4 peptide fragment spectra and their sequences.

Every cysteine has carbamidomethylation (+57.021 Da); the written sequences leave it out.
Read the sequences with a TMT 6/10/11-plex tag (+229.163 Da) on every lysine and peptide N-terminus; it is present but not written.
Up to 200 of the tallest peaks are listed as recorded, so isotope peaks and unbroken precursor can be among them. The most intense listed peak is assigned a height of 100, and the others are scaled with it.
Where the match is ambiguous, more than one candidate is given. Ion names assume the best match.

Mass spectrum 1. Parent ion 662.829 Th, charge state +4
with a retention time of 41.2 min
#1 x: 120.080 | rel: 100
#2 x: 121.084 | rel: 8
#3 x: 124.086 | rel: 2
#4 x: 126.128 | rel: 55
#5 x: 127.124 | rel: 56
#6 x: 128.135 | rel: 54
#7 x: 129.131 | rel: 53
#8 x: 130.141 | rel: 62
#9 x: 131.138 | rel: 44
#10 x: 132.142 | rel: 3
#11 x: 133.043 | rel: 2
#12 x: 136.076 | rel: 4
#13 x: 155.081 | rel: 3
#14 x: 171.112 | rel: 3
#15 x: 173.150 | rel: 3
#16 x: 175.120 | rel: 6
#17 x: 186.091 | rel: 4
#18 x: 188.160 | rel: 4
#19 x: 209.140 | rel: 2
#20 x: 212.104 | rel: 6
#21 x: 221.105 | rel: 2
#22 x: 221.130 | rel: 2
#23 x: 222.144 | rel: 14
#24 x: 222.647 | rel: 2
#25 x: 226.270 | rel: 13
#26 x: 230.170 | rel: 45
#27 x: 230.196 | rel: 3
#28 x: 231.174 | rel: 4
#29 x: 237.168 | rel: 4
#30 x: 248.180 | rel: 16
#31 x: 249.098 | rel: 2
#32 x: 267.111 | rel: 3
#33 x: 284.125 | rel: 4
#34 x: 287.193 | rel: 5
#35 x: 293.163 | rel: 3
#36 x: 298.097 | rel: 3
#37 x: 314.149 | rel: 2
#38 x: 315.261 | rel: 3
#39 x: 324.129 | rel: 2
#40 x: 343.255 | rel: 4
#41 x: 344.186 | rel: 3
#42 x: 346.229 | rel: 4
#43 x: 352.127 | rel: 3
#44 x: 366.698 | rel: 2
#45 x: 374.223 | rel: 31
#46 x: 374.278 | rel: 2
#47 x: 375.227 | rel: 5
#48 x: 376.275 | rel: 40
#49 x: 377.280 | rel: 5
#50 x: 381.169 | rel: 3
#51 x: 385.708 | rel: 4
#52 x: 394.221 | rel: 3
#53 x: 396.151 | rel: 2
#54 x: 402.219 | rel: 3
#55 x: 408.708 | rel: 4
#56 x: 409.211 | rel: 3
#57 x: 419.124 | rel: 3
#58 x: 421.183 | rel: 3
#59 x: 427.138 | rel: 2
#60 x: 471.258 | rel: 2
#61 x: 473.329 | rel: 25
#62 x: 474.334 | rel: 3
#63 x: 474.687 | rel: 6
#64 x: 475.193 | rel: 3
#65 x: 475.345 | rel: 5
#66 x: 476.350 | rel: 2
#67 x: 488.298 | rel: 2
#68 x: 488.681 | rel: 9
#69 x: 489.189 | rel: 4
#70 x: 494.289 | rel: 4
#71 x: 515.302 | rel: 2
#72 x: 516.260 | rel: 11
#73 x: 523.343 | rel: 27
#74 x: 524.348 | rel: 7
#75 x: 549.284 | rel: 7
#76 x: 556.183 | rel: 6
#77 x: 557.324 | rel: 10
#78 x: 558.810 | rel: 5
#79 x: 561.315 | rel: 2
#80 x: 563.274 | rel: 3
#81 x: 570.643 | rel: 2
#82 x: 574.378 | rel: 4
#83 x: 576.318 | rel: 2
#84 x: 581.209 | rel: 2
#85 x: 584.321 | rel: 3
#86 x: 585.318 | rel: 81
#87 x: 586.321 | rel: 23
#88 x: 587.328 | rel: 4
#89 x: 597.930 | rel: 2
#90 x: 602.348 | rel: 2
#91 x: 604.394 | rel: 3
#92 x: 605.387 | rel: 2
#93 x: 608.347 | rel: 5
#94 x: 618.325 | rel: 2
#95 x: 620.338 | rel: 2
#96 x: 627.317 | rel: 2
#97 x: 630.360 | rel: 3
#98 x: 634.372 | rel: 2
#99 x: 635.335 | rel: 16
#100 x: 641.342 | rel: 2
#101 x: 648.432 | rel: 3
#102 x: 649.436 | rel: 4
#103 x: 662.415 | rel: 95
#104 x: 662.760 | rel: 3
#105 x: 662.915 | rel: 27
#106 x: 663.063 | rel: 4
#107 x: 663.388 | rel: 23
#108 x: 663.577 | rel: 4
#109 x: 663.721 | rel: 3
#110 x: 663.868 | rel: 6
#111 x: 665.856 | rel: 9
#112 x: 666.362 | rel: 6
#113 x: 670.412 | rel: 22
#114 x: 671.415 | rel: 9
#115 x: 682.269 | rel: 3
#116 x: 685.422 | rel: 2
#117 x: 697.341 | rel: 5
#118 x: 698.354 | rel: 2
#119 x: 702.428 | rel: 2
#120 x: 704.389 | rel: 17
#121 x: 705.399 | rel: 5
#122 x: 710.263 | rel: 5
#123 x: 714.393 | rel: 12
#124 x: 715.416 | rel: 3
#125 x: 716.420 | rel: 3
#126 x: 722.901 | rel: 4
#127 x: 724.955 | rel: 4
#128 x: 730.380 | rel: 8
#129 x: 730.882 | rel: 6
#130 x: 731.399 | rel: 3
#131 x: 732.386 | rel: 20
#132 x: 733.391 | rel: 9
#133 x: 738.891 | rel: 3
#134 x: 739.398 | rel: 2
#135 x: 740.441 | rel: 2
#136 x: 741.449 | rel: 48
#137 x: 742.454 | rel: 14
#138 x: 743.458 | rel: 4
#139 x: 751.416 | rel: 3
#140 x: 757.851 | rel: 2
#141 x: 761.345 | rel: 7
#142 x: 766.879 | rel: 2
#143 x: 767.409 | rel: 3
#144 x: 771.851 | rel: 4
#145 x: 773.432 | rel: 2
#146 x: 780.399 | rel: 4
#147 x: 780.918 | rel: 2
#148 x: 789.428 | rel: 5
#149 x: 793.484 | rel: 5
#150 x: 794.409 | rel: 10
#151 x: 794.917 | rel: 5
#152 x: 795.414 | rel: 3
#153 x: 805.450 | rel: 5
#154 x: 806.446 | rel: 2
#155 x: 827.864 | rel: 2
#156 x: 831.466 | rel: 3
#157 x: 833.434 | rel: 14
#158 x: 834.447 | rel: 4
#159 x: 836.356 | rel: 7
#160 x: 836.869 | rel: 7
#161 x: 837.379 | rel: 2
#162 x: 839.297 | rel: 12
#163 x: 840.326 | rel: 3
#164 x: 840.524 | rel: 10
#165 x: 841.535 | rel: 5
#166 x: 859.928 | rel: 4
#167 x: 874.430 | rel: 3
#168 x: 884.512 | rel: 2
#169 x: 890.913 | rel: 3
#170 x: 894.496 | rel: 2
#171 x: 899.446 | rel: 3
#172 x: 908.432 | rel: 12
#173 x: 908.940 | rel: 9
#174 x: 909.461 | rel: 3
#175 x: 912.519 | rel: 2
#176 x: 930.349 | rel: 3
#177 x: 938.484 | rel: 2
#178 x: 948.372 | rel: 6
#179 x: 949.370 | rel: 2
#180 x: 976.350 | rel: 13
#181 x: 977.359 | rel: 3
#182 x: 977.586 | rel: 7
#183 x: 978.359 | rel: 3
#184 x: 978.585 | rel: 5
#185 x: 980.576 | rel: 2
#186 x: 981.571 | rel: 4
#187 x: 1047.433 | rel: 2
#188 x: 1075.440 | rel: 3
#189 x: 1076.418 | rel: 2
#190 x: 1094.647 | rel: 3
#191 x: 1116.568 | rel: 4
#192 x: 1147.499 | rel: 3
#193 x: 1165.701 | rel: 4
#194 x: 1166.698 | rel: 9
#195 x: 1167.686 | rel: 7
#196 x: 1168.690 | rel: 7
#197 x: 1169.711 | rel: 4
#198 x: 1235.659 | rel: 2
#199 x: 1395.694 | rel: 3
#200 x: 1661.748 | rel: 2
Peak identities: y1 (376.275), y2 (523.343), y3 (670.412), y4 (741.449), y5 (840.524), y6 (977.586), y8 (1235.659), y9 (1395.694), y9 2+ (698.354), y10 2+ (766.879), y13 2+ (908.432), b1 (287.193), b2 (374.223), b4 (585.318), b5 (732.386), b6 (833.434), b10 2+ (627.317), b12 2+ (771.851), b13 2+ (836.356), a2 (346.229), a4 (557.324), a5 (704.389), int PG (155.081), int VA (171.112), int PN (212.104), int EH-H2O (249.098), int EH (267.111), int PGE (284.125), int HC (298.097), int GEH (324.129), int EEH (396.151), int CEE (419.124), int PGEH (421.183), int EHC (427.138), int EHCE (556.183), imm F (120.080), imm C(cam) (133.043), whole tag (230.170), reporter ion (126.128), reporter ion (127.124), reporter ion (128.135), reporter ion (129.131), reporter ion (130.141), reporter ion (131.138), imm F 13C (121.084), reporter ion 13C (132.142), whole tag 13C (231.174), b2 13C (375.227), y1 13C (377.280), y2 13C (524.348), b4 13C (586.321), b4 13C2 (587.328), y3 13C (671.415), a5 13C (705.399), b5 13C (733.391), y4 13C (742.454), y4 13C2 (743.458), y5 13C (841.535), y13 2+ 13C (908.940), y6 13C (978.585)
Candidate: GSPNFTPGEHCEEHVAFFK, 99%
Explained intensity: 58%
Bond coverage: 15 of 18
Organism: Homo sapiens

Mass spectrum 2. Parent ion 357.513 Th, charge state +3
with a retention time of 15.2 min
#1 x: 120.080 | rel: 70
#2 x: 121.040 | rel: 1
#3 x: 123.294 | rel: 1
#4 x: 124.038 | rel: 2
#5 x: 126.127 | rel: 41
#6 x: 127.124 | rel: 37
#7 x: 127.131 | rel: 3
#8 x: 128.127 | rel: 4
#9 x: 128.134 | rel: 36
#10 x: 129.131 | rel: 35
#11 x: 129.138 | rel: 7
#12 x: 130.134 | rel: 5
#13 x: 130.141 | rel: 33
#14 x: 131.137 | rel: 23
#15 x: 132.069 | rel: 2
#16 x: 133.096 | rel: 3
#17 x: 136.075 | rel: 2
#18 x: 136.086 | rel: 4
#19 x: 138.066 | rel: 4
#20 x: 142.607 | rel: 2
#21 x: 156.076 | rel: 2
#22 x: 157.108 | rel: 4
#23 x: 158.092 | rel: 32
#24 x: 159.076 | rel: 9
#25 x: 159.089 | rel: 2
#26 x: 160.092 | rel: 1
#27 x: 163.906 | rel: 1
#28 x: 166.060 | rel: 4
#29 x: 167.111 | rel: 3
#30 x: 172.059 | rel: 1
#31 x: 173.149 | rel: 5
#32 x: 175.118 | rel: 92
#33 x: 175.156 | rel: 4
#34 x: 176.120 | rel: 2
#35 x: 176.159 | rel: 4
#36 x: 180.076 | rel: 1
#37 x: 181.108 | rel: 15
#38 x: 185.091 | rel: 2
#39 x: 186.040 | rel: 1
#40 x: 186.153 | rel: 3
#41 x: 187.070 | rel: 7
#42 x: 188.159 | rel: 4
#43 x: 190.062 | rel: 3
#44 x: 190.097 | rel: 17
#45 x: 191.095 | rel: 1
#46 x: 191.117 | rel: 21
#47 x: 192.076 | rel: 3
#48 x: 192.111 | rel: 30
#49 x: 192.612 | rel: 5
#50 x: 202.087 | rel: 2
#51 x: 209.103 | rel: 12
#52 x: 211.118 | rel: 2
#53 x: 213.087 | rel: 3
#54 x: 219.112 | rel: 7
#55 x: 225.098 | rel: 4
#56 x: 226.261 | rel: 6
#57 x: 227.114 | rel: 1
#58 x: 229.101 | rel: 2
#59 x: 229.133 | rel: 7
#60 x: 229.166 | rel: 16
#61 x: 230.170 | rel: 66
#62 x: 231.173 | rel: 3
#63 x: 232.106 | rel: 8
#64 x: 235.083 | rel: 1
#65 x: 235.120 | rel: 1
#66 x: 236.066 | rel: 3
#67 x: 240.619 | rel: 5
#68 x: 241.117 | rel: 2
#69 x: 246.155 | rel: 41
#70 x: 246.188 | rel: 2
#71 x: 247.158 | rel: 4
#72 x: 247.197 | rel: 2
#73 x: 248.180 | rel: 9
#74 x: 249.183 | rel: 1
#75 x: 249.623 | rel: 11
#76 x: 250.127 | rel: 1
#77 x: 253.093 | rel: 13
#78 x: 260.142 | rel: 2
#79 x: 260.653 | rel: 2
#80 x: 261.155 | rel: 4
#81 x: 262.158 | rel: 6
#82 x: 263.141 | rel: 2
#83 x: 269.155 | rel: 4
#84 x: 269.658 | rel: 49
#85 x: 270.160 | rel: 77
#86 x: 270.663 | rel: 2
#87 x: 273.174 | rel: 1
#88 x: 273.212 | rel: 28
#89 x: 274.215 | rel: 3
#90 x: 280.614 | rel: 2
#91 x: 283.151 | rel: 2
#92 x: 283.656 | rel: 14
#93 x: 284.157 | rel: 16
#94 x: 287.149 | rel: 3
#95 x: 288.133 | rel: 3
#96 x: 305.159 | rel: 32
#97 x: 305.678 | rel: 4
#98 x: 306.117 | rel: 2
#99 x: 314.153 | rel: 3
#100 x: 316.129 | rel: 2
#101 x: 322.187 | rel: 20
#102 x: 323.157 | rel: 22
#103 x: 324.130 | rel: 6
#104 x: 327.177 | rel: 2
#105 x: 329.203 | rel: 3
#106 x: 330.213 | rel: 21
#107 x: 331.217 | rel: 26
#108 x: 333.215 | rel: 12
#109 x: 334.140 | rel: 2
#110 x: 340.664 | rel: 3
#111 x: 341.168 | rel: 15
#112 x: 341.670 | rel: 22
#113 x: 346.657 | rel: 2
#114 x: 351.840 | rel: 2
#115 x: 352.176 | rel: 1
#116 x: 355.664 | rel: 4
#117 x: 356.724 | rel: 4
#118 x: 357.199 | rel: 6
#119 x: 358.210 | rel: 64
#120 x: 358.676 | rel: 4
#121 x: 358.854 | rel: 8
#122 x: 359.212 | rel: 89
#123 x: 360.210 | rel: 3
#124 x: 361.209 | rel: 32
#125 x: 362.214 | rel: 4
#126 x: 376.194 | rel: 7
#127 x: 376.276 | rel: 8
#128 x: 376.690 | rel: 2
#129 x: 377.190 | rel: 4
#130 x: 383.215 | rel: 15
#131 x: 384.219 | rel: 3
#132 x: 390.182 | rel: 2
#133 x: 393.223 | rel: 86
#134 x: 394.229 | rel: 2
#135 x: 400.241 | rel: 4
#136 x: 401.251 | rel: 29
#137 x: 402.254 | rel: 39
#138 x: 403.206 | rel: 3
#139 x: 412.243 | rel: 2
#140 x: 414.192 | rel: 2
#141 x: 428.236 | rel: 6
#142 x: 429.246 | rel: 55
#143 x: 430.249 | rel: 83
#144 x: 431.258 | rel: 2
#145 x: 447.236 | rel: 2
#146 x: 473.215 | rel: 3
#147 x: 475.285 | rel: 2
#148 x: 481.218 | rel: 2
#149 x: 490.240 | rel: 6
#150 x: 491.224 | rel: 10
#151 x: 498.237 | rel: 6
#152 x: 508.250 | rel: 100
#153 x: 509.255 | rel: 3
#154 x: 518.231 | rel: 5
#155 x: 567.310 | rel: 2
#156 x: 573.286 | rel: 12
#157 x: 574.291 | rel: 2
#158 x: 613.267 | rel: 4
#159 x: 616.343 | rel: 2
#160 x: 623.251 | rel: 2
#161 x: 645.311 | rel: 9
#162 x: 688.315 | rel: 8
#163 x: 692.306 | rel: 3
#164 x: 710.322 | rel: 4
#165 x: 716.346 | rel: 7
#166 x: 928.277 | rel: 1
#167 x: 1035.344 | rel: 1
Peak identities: y1 (175.118), y2 (246.155), y3 (383.215), y3 2+ (192.111), y4 (498.237), y4 2+ (249.623), y5 (613.267), y6 (710.322), y6 2+ (355.664), b1 (361.209), b3 (573.286), b4 (688.315), y1-H2O (157.108), y1-NH3 (158.092), y4-NH3 (481.218), y4-H2O 2+ (240.619), y6-H2O (692.306), y6-H2O 2+ (346.657), a1 (333.215), parent-NH3 3+ (351.840), whole tag (230.170), reporter ion (126.127), reporter ion (127.124), reporter ion (127.131), reporter ion (128.127), reporter ion (128.134), reporter ion (129.131), reporter ion (129.138), reporter ion (130.134), reporter ion (130.141), reporter ion (131.137), y1 13C (176.120), y3 2+ 13C (192.612), whole tag 13C (231.173), y2 13C (247.158), y4 2+ 13C (250.127), parent-NH3 3+ 13C (352.176), b1 13C (362.214), y3 13C (384.219), b3 13C (574.291)
Candidate: MPDDHAR, 99%
Explained intensity: 31%
Bond coverage: 6 of 6
Organism: Homo sapiens

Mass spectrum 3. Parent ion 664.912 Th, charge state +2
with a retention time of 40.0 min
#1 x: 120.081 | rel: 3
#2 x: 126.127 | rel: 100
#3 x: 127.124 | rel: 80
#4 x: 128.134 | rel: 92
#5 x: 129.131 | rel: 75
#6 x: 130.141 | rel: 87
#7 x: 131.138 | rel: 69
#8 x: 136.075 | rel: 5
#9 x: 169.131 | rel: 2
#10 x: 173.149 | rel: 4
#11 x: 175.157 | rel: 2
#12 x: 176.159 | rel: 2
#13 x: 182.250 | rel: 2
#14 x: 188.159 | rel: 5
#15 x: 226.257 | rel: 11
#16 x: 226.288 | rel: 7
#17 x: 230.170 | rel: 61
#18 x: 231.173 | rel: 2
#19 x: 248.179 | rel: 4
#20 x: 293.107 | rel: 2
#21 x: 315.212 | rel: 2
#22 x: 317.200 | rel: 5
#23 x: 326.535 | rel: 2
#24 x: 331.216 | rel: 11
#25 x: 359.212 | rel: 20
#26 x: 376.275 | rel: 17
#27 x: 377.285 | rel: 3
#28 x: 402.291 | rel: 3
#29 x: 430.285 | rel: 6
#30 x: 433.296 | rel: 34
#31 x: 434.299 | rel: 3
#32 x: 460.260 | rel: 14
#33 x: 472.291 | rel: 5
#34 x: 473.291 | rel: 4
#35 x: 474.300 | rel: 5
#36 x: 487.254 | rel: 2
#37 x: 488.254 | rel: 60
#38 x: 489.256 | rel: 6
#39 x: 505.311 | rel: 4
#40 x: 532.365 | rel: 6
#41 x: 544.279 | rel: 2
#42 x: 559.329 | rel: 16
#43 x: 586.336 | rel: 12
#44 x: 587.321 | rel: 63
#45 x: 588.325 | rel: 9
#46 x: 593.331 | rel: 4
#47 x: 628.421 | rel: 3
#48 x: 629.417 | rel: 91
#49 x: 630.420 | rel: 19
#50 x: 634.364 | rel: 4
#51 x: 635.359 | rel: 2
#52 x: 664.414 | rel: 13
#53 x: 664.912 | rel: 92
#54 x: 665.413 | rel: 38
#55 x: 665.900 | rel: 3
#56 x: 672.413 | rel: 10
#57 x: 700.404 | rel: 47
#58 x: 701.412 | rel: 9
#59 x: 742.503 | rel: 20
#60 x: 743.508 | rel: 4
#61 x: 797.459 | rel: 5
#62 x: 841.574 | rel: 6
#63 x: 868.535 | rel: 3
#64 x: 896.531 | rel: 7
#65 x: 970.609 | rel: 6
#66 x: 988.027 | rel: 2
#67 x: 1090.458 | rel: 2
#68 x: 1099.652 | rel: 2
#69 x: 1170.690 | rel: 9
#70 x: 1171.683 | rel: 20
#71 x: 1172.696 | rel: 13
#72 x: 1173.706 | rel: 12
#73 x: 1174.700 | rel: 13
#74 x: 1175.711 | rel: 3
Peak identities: y1 (376.275), y2 (433.296), y3 (532.365), y4 (629.417), y4 2+ (315.212), y5 (742.503), y6 (841.574), y7 (970.609), b1 (359.212), b2 (488.254), b3 (587.321), b4 (700.404), b5 (797.459), b6 (896.531), a1 (331.216), a2 (460.260), a3 (559.329), a4 (672.413), a6 (868.535), parent 2+ (664.912), whole tag (230.170), reporter ion (126.127), reporter ion (127.124), reporter ion (128.134), reporter ion (129.131), reporter ion (130.141), reporter ion (131.138), whole tag 13C (231.173), y2 13C (434.299), b2 13C (489.256), b3 13C (588.325), y4 13C (630.420), parent 2+ 13C (665.413), b4 13C (701.412), y5 13C (743.508)
Candidate: EEVLPVGK, 99%
Explained intensity: 85%
Bond coverage: 7 of 7
Organism: Homo sapiens

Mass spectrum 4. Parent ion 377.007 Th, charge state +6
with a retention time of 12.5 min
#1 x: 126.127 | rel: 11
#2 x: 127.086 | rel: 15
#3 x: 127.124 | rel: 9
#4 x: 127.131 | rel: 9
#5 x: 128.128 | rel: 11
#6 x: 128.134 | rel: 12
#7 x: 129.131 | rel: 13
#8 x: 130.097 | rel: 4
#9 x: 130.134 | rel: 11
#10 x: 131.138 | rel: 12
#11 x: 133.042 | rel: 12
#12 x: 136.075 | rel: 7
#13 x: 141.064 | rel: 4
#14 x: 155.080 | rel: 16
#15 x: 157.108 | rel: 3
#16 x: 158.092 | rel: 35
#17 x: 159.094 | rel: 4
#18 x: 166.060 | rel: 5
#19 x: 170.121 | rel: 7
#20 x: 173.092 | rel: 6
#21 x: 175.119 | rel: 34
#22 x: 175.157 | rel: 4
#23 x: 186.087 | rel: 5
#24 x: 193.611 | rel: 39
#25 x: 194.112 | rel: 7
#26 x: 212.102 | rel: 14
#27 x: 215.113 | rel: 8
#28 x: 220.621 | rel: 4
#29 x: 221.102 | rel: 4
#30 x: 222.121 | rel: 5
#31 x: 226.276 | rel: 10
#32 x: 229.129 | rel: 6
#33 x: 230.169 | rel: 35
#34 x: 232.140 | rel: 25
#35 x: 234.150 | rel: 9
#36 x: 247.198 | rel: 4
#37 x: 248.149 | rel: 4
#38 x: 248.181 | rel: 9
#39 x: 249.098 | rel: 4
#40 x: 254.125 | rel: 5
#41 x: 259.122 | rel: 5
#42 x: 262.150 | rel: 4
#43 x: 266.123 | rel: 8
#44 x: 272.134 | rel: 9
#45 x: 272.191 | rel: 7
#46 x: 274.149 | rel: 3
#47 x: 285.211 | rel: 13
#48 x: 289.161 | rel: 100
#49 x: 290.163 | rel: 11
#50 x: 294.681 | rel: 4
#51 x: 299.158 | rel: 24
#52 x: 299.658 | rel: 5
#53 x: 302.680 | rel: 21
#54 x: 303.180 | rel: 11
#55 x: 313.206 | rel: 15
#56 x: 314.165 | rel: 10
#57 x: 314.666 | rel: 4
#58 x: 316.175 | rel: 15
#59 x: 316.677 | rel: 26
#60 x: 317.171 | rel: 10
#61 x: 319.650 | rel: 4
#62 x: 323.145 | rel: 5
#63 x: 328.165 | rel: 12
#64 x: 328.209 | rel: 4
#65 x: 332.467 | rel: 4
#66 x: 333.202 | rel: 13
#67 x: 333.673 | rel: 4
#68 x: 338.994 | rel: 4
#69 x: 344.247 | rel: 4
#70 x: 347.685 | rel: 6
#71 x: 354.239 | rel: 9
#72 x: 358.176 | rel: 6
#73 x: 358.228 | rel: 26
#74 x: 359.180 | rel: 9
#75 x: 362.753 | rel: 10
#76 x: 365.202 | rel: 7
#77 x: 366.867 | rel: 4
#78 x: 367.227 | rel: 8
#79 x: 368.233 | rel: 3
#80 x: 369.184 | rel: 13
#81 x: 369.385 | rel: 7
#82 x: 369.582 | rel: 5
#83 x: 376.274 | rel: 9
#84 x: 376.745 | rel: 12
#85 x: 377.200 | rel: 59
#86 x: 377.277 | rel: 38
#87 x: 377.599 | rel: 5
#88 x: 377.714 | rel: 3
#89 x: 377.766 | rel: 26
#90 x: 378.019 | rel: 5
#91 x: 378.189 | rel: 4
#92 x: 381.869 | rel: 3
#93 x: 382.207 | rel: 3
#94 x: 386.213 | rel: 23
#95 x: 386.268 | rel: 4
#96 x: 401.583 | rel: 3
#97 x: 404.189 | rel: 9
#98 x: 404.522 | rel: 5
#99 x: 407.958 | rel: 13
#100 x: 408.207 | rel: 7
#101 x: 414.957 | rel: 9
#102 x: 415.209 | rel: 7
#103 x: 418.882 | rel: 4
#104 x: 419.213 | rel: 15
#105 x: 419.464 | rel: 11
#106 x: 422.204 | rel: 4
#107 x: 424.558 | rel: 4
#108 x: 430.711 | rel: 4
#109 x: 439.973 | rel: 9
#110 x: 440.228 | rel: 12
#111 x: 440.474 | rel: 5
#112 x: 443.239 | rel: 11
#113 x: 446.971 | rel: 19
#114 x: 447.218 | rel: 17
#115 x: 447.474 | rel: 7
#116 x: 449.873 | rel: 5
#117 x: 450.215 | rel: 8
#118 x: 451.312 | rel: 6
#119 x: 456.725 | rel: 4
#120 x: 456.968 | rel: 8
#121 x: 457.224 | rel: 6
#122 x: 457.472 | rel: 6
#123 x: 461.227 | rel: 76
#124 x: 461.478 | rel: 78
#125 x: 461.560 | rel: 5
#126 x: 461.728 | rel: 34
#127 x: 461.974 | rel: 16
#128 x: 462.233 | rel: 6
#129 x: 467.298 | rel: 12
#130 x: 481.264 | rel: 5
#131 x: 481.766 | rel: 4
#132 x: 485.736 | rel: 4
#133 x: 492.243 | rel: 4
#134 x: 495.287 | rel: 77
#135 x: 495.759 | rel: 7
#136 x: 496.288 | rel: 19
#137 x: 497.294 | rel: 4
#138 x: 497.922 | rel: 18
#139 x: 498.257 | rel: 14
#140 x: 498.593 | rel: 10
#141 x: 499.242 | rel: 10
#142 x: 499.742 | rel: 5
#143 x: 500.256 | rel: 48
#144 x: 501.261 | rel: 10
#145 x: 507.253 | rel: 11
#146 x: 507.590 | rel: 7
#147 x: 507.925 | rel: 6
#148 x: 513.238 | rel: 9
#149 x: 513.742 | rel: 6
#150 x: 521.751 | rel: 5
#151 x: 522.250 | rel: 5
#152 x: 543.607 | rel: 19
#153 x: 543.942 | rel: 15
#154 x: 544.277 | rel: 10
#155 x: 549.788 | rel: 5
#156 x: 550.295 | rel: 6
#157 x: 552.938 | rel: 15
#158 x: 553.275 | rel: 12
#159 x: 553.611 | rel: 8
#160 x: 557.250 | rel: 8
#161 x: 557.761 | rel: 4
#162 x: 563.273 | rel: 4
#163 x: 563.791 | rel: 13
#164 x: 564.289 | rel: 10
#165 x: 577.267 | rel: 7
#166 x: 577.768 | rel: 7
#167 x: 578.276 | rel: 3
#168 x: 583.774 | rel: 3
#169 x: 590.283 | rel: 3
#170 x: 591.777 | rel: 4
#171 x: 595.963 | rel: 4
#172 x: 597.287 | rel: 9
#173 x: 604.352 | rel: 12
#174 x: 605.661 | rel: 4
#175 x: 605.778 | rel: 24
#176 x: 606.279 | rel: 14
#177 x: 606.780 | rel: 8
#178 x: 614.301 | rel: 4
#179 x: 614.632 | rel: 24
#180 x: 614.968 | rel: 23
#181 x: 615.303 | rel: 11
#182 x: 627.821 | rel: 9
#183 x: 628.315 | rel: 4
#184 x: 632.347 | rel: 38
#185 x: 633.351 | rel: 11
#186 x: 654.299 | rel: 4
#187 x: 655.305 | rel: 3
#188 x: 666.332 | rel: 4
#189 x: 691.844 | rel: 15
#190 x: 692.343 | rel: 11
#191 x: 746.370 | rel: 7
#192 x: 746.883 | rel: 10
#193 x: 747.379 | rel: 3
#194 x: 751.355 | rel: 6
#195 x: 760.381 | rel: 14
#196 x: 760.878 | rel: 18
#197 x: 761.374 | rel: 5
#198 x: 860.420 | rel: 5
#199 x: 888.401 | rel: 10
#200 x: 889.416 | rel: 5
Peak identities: y1 (175.119), y2 (232.140), y4 (440.228), y4 2+ (220.621), y6 (666.332), y6 2+ (333.673), y11 3+ (418.882), b1 (367.227), b2 (495.287), b2 2+ (248.149), b3 2+ (328.165), y1-H2O (157.108), y1-NH3 (158.092), y2-NH3 (215.113), b3-NH3 2+ (319.650), a2 (467.298), imm C(cam) (133.042), whole tag (230.169), reporter ion (126.127), reporter ion (127.124), reporter ion (127.131), reporter ion (128.128), reporter ion (128.134), reporter ion (129.131), reporter ion (130.134), reporter ion (131.138), y1-NH3 13C (159.094), b1 13C (368.233), b2 13C (496.288), b2 13C2 (497.294)
Candidate: HQCMCGNTHVHPEHAGR, 90%
Explained intensity: 18%
Bond coverage: 8 of 16
Organism: Homo sapiens

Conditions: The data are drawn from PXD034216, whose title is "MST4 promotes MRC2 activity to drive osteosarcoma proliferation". The sample comes from Homo sapiens. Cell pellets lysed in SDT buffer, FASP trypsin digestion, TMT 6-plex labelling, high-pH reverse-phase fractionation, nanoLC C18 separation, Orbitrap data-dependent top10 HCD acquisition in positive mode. Conditions of this sample: strain: SaOS-2; material: osteosarcoma cells; tmt mix: MST4 overexpression and empty vector control, three replicates each. Digestion was done with trypsin. Acquired on Orbitrap Fusion with HCD.